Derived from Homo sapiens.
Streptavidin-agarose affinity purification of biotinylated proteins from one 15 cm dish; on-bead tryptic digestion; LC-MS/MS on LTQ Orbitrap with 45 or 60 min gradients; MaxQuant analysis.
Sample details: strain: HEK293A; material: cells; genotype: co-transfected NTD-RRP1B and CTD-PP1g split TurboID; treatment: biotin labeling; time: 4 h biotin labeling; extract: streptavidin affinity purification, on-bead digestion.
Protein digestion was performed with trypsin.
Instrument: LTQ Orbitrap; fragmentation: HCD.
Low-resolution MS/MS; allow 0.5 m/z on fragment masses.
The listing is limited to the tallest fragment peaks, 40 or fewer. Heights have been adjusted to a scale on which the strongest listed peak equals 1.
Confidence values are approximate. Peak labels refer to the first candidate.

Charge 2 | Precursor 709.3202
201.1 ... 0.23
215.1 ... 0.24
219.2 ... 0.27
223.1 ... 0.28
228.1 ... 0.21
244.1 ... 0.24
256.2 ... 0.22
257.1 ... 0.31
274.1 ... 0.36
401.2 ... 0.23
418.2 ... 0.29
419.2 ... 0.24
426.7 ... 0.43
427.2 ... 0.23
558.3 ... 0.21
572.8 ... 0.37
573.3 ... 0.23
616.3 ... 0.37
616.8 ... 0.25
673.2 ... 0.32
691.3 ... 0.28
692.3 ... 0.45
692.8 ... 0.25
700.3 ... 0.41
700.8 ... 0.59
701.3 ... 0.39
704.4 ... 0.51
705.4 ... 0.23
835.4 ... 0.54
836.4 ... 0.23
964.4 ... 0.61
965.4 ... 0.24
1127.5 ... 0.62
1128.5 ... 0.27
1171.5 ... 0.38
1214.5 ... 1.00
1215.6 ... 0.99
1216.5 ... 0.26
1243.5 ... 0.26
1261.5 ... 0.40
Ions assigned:
* 256.2 = b2-H2O
* 274.1 = b2
* 401.2 = y3-NH3
* 418.2 = y3
* 426.7 = y6^2+
* 572.8 = y8^2+
* 616.3 = y9^2+
* 700.3 = precursor-H2O^2+
* 1243.5 = b9
Best hit: WSYEMFRNER (near certain)
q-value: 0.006
From protein: Acetyl-CoA carboxylase 1 (ACACA, Q13085)
Residues: 140-149
Precursor neutral mass: 1416.626 Da